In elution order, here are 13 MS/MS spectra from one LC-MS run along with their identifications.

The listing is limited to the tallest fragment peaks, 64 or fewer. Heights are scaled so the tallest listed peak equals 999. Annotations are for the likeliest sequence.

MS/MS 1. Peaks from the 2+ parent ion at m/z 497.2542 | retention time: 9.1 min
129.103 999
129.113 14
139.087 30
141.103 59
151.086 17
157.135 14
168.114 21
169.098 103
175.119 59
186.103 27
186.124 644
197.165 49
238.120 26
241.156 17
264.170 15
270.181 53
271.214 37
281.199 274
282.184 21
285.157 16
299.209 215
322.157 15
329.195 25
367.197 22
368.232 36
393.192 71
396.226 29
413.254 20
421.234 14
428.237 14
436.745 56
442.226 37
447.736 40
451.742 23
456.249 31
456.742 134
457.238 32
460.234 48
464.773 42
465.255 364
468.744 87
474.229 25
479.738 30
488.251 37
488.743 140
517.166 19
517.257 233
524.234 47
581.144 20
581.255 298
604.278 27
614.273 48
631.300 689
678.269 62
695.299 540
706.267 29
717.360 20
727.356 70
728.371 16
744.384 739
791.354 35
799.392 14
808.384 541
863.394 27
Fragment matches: y1 = 175.12, y2 = 322.16, y3 = 393.19, y4 = 524.23, y5 = 581.26, y6 = 695.30, y7 = 808.38, y8^2 = 468.74, b2 = 186.12, b3 = 299.21, b4 = 413.25, y3-64 = 329.20, y5-64 = 517.26, y6-64 = 631.30, y6-17 = 678.27, y7-64 = 744.38, y7-17 = 791.35, y8-64^2 = 436.75, y8-17^2 = 460.23, b2-18 = 168.11, b2-17 = 169.10, b3-18 = 281.20, b3-17 = 282.18, b4-17 = 396.23, a3 = 271.21, parent-64^2 = 465.26, parent-18^2 = 488.25, parent-17^2 = 488.74, int(LNG) = 285.16, immonium R = 129.11
Likeliest peptide: GKLNGMAM[Oxidation]R, confident
PTMs: oxidation on M8
Share of listed intensity explained: 73%
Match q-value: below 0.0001

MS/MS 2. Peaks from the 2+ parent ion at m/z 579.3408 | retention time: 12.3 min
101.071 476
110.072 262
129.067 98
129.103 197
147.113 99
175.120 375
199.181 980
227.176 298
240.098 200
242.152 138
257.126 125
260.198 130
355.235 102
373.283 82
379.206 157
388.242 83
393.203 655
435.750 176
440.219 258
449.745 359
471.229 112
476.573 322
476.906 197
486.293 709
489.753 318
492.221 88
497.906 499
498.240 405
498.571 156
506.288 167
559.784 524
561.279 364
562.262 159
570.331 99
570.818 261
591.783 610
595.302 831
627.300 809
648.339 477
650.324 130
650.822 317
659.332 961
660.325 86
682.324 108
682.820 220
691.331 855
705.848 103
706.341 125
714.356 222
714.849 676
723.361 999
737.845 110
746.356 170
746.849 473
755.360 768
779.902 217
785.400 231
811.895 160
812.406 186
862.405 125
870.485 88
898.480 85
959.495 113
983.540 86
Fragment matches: y1 = 147.11, y2 = 260.20, y3 = 373.28, b5 = 648.34, b6 = 785.40, b6^2 = 393.20, b7 = 898.48, b7^2 = 449.75, b8^2 = 506.29, y1-18 = 129.10, a7 = 870.49, parent-18^2 = 570.33, immonium H = 110.07
Likeliest peptide: RAWPHHILK, fairly confident
PTMs: none
Share of listed intensity explained: 15%
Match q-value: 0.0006

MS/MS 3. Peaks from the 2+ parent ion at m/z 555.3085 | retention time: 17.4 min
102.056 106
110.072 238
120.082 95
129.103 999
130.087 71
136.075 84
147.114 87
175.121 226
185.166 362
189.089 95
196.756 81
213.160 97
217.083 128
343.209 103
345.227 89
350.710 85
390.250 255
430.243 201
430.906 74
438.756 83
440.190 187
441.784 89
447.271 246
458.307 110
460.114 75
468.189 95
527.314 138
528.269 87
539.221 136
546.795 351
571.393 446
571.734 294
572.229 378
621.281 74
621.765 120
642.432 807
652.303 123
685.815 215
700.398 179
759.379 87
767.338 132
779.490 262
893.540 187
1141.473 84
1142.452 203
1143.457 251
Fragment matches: y1 = 175.12, y3 = 345.23, y4 = 458.31, y5 = 571.39, y6 = 642.43, y7 = 779.49, y7^2 = 390.25, y8 = 893.54, y8^2 = 447.27, b2 = 217.08, b4 = 468.19, b5 = 539.22, b6 = 652.30, y8-17^2 = 438.76, a2 = 189.09, a4 = 440.19, parent-17^2 = 546.80, immonium E = 102.06, immonium H = 110.07
Likeliest peptide: SENHALLGIR, confident
PTMs: none
Share of listed intensity explained: 47%
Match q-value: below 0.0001

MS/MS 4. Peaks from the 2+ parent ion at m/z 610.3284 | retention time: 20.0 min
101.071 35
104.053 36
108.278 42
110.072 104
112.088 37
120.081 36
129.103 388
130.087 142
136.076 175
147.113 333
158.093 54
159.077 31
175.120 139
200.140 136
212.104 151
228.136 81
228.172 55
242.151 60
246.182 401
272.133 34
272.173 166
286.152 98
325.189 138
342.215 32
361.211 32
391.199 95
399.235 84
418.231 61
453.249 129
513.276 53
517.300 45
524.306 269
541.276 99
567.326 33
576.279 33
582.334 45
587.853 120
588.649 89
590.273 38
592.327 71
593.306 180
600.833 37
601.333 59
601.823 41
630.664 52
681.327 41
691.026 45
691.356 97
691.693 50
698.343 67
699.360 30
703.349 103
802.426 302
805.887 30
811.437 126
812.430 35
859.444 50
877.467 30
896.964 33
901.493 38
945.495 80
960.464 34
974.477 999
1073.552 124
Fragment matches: y1 = 147.11, y2 = 246.18, y3 = 361.21, y4 = 418.23, y5 = 517.30, y9^2 = 524.31, b5 = 590.27, b6 = 703.35, b7 = 802.43, b8 = 859.44, b9 = 974.48, b10 = 1073.55, y1-18 = 129.10, y1-17 = 130.09, y2-18 = 228.17, parent-18^2 = 601.33, parent-17^2 = 601.82, immonium R-17 = 112.09, immonium F = 120.08
Likeliest peptide: GDNRFLVGDVK, confident
PTMs: none
Share of listed intensity explained: 51%
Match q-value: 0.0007

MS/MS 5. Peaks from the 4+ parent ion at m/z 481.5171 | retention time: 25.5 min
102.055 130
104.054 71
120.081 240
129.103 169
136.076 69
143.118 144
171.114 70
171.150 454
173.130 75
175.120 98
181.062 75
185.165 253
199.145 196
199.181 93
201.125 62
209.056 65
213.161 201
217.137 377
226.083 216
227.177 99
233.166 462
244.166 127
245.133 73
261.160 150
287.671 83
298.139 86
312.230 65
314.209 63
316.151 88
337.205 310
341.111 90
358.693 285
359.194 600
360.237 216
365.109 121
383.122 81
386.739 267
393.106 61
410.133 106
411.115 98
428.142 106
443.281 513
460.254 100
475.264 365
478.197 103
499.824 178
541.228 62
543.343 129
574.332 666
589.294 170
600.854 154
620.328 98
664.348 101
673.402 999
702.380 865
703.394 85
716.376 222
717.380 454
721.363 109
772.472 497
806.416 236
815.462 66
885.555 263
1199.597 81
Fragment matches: y2 = 244.17, y9 = 1199.60, y10^2 = 664.35, y11^2 = 721.36, y13^2 = 806.42, b2 = 199.15, b3 = 312.23, y1-18 = 129.10, a2 = 171.15, immonium E = 102.06, immonium M = 104.05, immonium F = 120.08, immonium Y = 136.08
Likeliest peptide: VVIGINKFQMEYEKPK, fairly confident
PTMs: none
Share of listed intensity explained: 16%
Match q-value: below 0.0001

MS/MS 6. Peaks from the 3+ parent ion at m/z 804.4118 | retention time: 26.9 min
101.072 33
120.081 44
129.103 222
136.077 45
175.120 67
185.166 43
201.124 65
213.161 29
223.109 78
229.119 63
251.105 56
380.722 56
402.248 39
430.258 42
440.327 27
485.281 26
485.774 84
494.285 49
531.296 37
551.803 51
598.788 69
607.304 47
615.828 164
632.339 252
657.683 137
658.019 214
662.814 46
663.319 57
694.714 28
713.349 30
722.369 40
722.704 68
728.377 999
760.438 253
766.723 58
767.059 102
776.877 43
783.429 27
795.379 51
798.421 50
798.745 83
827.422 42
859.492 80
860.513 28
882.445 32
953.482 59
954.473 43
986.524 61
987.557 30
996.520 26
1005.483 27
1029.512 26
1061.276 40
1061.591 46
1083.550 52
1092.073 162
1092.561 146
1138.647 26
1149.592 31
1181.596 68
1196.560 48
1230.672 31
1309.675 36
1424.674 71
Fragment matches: y1 = 175.12, y3 = 402.25, y4 = 531.30, y5 = 632.34, y6 = 760.44, y6^2 = 380.72, y7 = 859.49, y7^2 = 430.26, y8 = 987.56, y8^2 = 494.29, y9^2 = 551.80, y11 = 1230.67, y11^2 = 615.83, y20^2 = 1092.07, y20^3 = 728.38, y21^2 = 1149.59, y21^3 = 766.72, b2 = 229.12, b8 = 882.45, b11 = 1181.60, b14 = 1424.67, b15^2 = 776.88, b19^2 = 1005.48, y8-18^2 = 485.28, y8-17^2 = 485.77, y11-17^2 = 607.30, y20-17^2 = 1083.55, a2 = 201.12, parent-18^3 = 798.42, parent-17^3 = 798.75, immonium Q = 101.07, y21^3 13C = 767.06
Likeliest peptide: IDPDGERVLADGADQVKTEVQR, confident
PTMs: none
Share of listed intensity explained: 63%
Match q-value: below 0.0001

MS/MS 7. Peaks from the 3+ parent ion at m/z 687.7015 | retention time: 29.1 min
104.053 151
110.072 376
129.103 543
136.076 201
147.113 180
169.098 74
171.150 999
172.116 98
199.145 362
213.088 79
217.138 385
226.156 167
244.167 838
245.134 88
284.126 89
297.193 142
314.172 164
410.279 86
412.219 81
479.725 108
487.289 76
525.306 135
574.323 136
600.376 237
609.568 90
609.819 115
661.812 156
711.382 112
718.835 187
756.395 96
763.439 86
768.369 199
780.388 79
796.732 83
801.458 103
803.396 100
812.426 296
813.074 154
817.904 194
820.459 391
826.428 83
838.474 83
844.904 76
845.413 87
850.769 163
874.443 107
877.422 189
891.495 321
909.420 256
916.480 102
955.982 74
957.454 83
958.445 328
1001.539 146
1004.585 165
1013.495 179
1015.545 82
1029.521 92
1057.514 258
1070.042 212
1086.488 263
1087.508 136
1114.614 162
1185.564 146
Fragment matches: y1 = 147.11, y6 = 600.38, y7 = 763.44, y8 = 820.46, y9 = 891.50, y10 = 1004.59, b9 = 958.45, b9^2 = 479.73, b10 = 1057.51, a2 = 129.10, a10 = 1029.52, immonium M = 104.05, immonium Y = 136.08
Likeliest peptide: GVREAMQEGVLAGYPVTGVK, fairly confident
PTMs: none
Share of listed intensity explained: 25%
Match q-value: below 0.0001
Likely co-fragmented peptide: VVDPAKIDYLVVNHVEMDHSGSVPK (4+), giving b2 = 199.15, y2 = 244.17, b3 = 314.17, y5 = 487.29, y6 = 574.32, y7 = 711.38, b8 = 838.47, y9 = 957.45, b9 = 1001.54, y10 = 1086.49, b10 = 1114.61, y11 = 1185.56

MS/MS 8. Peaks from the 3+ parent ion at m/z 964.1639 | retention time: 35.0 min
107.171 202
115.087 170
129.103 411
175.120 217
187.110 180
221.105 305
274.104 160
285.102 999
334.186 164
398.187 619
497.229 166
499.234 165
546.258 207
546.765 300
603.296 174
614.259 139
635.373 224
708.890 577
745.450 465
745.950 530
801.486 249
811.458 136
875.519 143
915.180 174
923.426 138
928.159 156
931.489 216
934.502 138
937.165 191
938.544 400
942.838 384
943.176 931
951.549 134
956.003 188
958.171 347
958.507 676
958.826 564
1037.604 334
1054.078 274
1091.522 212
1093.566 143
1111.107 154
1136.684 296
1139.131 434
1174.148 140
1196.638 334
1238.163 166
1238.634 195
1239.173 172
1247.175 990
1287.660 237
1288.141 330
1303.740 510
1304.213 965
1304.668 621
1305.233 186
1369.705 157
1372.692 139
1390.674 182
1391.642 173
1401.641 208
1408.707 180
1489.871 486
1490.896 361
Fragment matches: y1 = 175.12, y7 = 801.49, y8 = 938.54, y9 = 1037.60, y10 = 1136.68, y13 = 1489.87, y13^2 = 745.45, y18^2 = 1054.08, y20^2 = 1139.13, y21^2 = 1196.64, y22^2 = 1247.18, b2 = 285.10, b3 = 398.19, b4 = 499.23, b5 = 614.26, b12 = 1401.64, y22-18^2 = 1238.16, y22-17^2 = 1238.63, b2-64 = 221.11, b3-64 = 334.19, parent-64^3 = 942.84, parent-18^3 = 958.17, parent-17^3 = 958.51, int(TDG) = 274.10, y13^2 13C = 745.95, parent-64^3 13C = 943.18
Likeliest peptide: M[Oxidation]HLTDGLTQEQMPQKVVHTVELLAR, fairly confident
PTMs: oxidation on M1
Share of listed intensity explained: 52%
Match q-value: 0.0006

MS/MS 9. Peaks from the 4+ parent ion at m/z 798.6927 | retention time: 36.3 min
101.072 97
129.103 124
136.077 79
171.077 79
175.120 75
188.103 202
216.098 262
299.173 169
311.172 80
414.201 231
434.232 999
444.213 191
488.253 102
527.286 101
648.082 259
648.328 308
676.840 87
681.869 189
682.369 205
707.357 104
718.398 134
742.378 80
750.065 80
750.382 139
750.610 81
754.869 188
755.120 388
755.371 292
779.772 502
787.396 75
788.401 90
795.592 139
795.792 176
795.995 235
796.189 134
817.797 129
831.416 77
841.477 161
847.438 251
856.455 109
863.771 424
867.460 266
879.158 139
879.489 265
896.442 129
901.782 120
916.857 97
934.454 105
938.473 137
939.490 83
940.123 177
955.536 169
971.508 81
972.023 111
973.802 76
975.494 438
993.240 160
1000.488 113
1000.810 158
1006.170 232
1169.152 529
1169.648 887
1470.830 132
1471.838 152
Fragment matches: y1 = 175.12, y8 = 867.46, y8^2 = 434.23, y13^2 = 681.87, y22^2 = 1169.15, y22^3 = 779.77, y25^3 = 879.16, y26^3 = 916.86, b2 = 216.10, b4 = 444.21, b7 = 742.38, b3-18 = 311.17, b18-17^2 = 955.54, a2 = 188.10, int(INA) = 299.17, int(DINA) = 414.20, y13^2 13C = 682.37, y25^3 13C = 879.49, y22^2 13C = 1169.65
Likeliest peptide: NTLDINAIPAVKELSHLPVIADPSHGTGRR, fairly confident
PTMs: none
Share of listed intensity explained: 44%
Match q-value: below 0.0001

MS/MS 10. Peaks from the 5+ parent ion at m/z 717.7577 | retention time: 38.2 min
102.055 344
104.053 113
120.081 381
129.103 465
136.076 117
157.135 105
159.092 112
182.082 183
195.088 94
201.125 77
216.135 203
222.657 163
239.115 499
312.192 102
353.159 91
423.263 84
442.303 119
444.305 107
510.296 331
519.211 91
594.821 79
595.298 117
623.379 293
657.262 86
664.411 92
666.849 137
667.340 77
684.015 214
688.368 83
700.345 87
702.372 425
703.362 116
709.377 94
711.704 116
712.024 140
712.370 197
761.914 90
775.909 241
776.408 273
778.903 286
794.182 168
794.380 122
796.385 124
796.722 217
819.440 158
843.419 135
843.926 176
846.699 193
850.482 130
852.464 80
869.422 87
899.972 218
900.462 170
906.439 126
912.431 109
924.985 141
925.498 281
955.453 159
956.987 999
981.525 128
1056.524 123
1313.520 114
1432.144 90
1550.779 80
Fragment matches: y1 = 182.08, y3 = 423.26, y4 = 510.30, y5 = 623.38, y5^2 = 312.19, b10^2 = 594.82, b12^2 = 666.85, b13^2 = 702.37, b14 = 1550.78, b14^2 = 775.91, b22^3 = 796.39, b26^2 = 1432.14, b16-18^2 = 843.93, b18-18^2 = 956.99, a2 = 157.14, int(LSKL) = 442.30, immonium E = 102.06, immonium M = 104.05, immonium F = 120.08, immonium Y = 136.08, b14^2 13C = 776.41, b22^3 13C = 796.72
Likeliest peptide: ALKAYREEVQSGAFPGPEHGFDMSEEVLSKLY, fairly confident
PTMs: none
Share of listed intensity explained: 44%
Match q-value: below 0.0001

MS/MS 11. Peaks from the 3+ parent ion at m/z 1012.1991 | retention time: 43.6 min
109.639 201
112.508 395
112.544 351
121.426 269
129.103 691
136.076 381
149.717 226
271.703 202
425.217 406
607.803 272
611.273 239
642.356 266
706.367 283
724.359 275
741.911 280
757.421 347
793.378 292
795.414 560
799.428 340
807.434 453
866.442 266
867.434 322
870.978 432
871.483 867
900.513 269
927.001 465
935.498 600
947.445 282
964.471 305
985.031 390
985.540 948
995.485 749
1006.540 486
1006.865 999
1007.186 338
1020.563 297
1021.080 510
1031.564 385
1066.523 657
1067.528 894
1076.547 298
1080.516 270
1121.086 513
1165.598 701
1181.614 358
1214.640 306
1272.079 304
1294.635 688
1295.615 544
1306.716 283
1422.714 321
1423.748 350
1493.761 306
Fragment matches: y3 = 425.22, y5 = 611.27, y6 = 724.36, y7 = 795.41, y8 = 866.44, y9 = 995.49, y10 = 1066.52, y11 = 1165.60, y12 = 1294.64, y13 = 1422.71, y14 = 1493.76, b7 = 799.43, b11^2 = 607.80, b16^2 = 870.98, b17^2 = 935.50, b18^2 = 985.03, b19^2 = 1020.56, b13-17^2 = 706.37, b17-17^2 = 927.00, b20-17^2 = 1076.55, immonium Y = 136.08, b16^2 13C = 871.48
Likeliest peptide: RIGIETEGKDDITLAKEVAEAALADYSR, fairly confident
PTMs: none
Share of listed intensity explained: 44%
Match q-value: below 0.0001

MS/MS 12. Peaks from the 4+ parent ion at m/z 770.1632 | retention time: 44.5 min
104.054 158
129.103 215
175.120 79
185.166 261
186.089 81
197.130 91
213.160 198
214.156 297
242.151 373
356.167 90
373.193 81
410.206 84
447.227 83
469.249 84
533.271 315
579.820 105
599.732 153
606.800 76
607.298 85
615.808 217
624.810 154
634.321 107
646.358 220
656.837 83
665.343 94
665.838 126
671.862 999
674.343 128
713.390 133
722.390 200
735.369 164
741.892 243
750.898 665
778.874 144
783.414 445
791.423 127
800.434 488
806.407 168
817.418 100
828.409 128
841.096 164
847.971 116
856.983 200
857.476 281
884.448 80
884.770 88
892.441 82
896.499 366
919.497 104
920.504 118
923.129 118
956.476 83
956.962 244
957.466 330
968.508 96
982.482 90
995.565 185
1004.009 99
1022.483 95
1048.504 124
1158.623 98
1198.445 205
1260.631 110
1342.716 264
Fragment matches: y1 = 175.12, y5 = 533.27, y6 = 646.36, y7 = 783.41, y8 = 896.50, y9 = 995.57, y10 = 1158.62, y10^2 = 579.82, y12 = 1342.72, y12^2 = 671.86, y13^2 = 722.39, y14^2 = 750.90, y15^2 = 800.43, y16^2 = 856.98, b2 = 242.15, b3 = 373.19, b27^3 = 968.51, y14-18^2 = 741.89, y15-18^2 = 791.42, y16-18^2 = 847.97, b3-17 = 356.17, b4-17 = 469.25, b11-18^2 = 624.81, b12-18^2 = 674.34, a2 = 214.16, int(VL-28) = 185.17, int(VL) = 213.16, int(PSYV) = 447.23, immonium M = 104.05
Likeliest peptide: QIMLMKDFGTTVLVGTPSYVLHLGETAR, confident
PTMs: none
Share of listed intensity explained: 60%
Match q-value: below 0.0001

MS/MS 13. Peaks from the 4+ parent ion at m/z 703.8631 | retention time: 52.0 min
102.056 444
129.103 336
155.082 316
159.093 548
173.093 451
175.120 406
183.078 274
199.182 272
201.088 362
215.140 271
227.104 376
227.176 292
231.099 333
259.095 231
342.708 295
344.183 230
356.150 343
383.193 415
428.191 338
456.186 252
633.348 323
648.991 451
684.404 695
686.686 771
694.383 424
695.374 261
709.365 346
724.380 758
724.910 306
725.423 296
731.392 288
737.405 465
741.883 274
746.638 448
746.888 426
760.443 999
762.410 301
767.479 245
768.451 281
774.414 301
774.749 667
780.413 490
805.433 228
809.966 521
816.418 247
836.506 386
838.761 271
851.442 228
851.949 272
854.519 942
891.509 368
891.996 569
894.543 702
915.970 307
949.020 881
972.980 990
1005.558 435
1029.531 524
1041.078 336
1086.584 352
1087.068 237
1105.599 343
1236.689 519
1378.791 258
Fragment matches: y1 = 175.12, y6 = 709.37, y13^2 = 724.91, y14^2 = 760.44, y15^2 = 809.97, y16^2 = 891.51, y17^2 = 949.02, y18^2 = 1005.56, y19^2 = 1041.08, y19^3 = 694.38, y20^2 = 1105.60, y20^3 = 737.41, y21^3 = 780.41, b2 = 201.09, b2-18 = 183.08, b4-18 = 456.19, a1 = 102.06, a2 = 173.09, immonium W = 159.09
Likeliest peptide: EASWEEALDYVAAKLAEVKEKYGGR, confident
PTMs: none
Share of listed intensity explained: 33%
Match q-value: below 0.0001

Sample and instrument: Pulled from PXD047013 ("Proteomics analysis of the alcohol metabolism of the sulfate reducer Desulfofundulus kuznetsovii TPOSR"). Organism(s): Desulfofundulus sp. TPOSR. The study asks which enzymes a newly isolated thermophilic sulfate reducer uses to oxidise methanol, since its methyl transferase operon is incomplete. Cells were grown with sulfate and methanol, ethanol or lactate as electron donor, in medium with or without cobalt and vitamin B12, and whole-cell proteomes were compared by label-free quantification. Cell pellets sonicated in Tris-HCl, reduced (DTT), denatured (urea), alkylated (acrylamide), protein aggregation capture on magnetic beads, trypsin digestion, C8 cleanup; nanoLC C18 50 min gradient, Orbitrap Exploris 480 MS/MS, label-free quantification. Recorded for this sample: strain: TPOSR (DSM 110707); genome: GCF_011393055.1; material: cells; treatment: lactate (20 mM) as electron donor; time: mid-exponential phase. Digestion enzyme: trypsin. How were the spectra acquired? On Orbitrap Exploris 480, using HCD.